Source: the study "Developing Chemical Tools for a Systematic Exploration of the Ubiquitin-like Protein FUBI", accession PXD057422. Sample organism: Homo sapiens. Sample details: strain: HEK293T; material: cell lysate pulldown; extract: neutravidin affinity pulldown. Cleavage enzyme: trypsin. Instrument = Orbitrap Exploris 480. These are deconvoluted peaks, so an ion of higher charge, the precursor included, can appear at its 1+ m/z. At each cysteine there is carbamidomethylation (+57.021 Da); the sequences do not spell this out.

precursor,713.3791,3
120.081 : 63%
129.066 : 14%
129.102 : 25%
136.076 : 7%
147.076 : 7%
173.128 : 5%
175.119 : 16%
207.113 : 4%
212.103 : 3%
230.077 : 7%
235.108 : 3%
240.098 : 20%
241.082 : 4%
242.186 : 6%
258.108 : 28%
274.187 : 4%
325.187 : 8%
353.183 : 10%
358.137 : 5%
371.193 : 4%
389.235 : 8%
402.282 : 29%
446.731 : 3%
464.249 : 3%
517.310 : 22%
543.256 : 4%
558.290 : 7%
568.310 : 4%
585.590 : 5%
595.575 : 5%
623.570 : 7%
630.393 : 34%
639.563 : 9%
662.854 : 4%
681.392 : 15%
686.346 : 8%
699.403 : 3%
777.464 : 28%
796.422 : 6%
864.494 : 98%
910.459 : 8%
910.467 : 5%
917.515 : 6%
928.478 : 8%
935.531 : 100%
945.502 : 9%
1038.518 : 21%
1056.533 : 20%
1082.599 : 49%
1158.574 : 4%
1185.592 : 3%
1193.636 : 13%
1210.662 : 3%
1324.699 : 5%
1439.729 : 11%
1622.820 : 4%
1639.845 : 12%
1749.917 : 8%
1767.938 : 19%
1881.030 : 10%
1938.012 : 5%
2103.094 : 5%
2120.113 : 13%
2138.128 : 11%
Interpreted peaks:
* 175.119 = y1+ +R
* 274.187 = y2+ +V
* 402.282 = y3+ +K
* 517.310 = y4+ +D
* 630.393 = y5+ +I
* 777.464 = y6+ +F
* 389.235 = y6++
* 864.494 = y7+ +S
* 935.531 = y8+ +A
* 1082.599 = y9+ +F
* 1210.662 = y10+ +Q
* 1324.699 = y11+ +N
* 662.854 = y11++
* 1439.729 = y12+ +N(+0.98)
* 1639.845 = y14+ +SL
* 1767.938 = y15+ +K
* 1881.030 = y16+ +I
* 258.108 = b2+ +EQ
* 371.193 = b3+ +I
* 699.403 = b6+ +KSL
* 928.478 = b8+ +N(+0.98)N
* 1056.533 = b9+ +Q
* 917.515 = y8-H2O+
* 1193.636 = y10-NH3+
* 1622.820 = y14-NH3+
* 1749.917 = y15-H2O+
* 240.098 = b2-H2O+
* 241.082 = b2-NH3+
* 353.183 = b3-H2O+
* 568.310 = b5-H2O+
* 681.392 = b6-H2O+
* 796.422 = b7-H2O+
* 910.459 = b8-H2O+
* 1038.518 = b9-H2O+
* 1185.592 = b10-H2O+
* 2138.128 = precursor+
* 207.113 = internal SF-CO
* 230.077 = internal N(+0.98)N
* 235.108 = internal SF
* 242.186 = internal IK
* 358.137 = internal N(+0.98)NQ
* 120.081 = imm F
Proposed peptides: {"EQIKSLN(+0.98)NQFASFIDKVR": "99%"}
PTMs: deamidation on N7 | Monoisotopic mass: 2137.1168 Da | Cleavages seen: 15 of 17 | Taxon: Homo sapiens | Measured neutral mass: 2137.115 Da